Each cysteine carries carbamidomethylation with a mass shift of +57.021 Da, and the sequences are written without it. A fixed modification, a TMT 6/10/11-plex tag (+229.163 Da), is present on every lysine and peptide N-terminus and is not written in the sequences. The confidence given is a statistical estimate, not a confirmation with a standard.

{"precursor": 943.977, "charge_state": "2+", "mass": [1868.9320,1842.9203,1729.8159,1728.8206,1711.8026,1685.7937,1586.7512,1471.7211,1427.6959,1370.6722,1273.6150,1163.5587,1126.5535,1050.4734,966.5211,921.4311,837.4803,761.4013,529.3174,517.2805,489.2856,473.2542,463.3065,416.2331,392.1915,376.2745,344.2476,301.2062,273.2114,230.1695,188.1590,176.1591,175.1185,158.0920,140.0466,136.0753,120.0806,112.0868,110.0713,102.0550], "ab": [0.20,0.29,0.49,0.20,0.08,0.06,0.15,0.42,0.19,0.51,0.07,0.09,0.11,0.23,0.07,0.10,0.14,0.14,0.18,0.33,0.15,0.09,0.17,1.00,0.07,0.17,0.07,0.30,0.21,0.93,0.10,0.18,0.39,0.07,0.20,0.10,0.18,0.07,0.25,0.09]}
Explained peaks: imm. E at 102.0550, imm. R-NH3 at 112.0868, imm. F at 120.0806, y1-NH3 at 158.0920, y1 at 175.1185, cleaved tag at 230.1695, a1 at 273.2114, b1 at 301.2062, y3-NH3 at 392.1915, b2 at 416.2331, a3 at 489.2856, b3 at 517.2805, b5 at 761.4013, y7 at 837.4803, b6 at 921.4311, y8 at 966.5211, b7 at 1050.4734, y9 at 1126.5535, b8 at 1163.5587, y10 at 1273.6150, y11 at 1370.6722, y12 at 1471.7211, y13 at 1586.7512
Assignment: ADTPFCELTTLSFR
Confidence: 99%
PTMs: only the fixed ones
Elemental formula: C81[13C]4H132N19[15N]O26S
Monoisotopic mass: 1885.9447 Da
Share of listed intensity explained: 66%
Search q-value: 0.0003
Protein's organism: Nematostella vectensis
Residues the ladder does not order: T9-F13

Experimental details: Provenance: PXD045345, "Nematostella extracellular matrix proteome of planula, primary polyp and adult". The sample derives from Nematostella vectensis. The digestion used trypsin. Data acquired on Q Exactive.